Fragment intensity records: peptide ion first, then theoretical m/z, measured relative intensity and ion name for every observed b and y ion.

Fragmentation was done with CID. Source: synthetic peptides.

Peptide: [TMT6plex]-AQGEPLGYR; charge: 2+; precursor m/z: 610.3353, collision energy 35
175.119 <6> [y1+]
301.207 <29> [b1+]
303.174 <2> [y5++]
338.182 <3> [y2+]
395.204 <9> [y3+]
429.266 <32> [b2+]
486.287 <34> [b3+]
508.288 <3> [y4+]
605.341 <62> [y5+]
615.330 <100> [b4+]
712.383 <10> [b5+]
734.383 <4> [y6+]
791.405 <34> [y7+]
825.467 <47> [b6+]
882.488 <47> [b7+]
919.463 <39> [y8+]
1045.552 <33> [b8+]

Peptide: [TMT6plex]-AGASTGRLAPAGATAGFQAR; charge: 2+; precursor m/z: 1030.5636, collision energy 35
301.207 <3> [b1+]
358.229 <7> [b2+]
374.215 <2> [y3+]
429.266 <14> [b3+]
516.298 <10> [b4+]
521.283 <4> [y4+]
556.325 <2> [b10++]
559.291 <2> [y12++]
578.305 <9> [y5+]
591.843 <1> [b11++]
615.833 <2> [y13++]
617.346 <11> [b5+]
620.354 <2> [b12++]
649.342 <9> [y6+]
655.873 <7> [b13++]
674.367 <7> [b6+]
693.884 <4> [y14++]
706.396 <6> [b14++]
722.394 <13> [y15++]
741.915 <16> [b15++]
750.389 <12> [y7+]
770.426 <26> [b16++]
772.918 <8> [y16++]
816.434 <6> [y17++]
821.426 <9> [y8+]
830.468 <47> [b7+]
843.960 <24> [b17++]
851.953 <15> [y18++]
878.448 <14> [y9+]
880.464 <13> [y19++]
907.989 <100> [b18++]
943.552 <90> [b8+]
949.485 <6> [y10+]
1014.589 <38> [b9+]
1046.538 <74> [y11+]
1111.642 <3> [b10+]
1117.575 <47> [y12+]
1182.679 <11> [b11+]
1230.659 <56> [y13+]
1239.701 <7> [b12+]
1310.738 <10> [b13+]
1386.760 <3> [y14+]
1411.786 <8> [b14+]
1443.781 <4> [y15+]
1482.823 <12> [b15+]
1539.844 <9> [b16+]
1544.829 <2> [y16+]
1631.861 <2> [y17+]
1686.912 <14> [b17+]
1702.898 <2> [y18+]
1759.920 <1> [y19+]
1814.971 <14> [b18+]
1886.008 <50> [b19+]

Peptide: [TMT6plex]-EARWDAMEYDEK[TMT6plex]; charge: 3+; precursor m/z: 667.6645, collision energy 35
359.213 <8> [b1+]
376.276 <25> [y1+]
444.232 <50> [b5++]
479.751 <8> [b6++]
505.318 <50> [y2+]
545.271 <8> [b7++]
609.792 <50> [b8++]
620.345 <25> [y3+]
691.324 <17> [b9++]
748.838 <100> [b10++]
783.409 <25> [y4+]
813.359 <25> [b11++]
821.890 <25> [y11++]
887.457 <8> [b5+]
912.451 <17> [y5+]
1114.529 <25> [y7+]

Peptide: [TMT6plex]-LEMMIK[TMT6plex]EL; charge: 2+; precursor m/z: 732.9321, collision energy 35
343.254 <18> [b1+]
472.297 <41> [b2+]
602.864 <35> [b6++]
603.337 <72> [b3+]
618.402 <31> [y3+]
667.385 <100> [b7++]
734.378 <8> [b4+]
847.462 <20> [b5+]
862.527 <24> [y5+]
993.567 <33> [y6+]
1122.610 <29> [y7+]

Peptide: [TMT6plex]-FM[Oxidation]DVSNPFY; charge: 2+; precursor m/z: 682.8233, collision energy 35
329.150 <3> [y2+]
377.239 <5> [b1+]
426.202 <53> [y3+]
524.274 <2> [b2+]
540.245 <7> [y4+]
627.277 <10> [y5+]
639.301 <6> [b3+]
738.369 <14> [b4+]
825.401 <10> [b5+]
841.373 <1> [y7+]
939.444 <100> [b6+]
1183.566 <2> [b8+]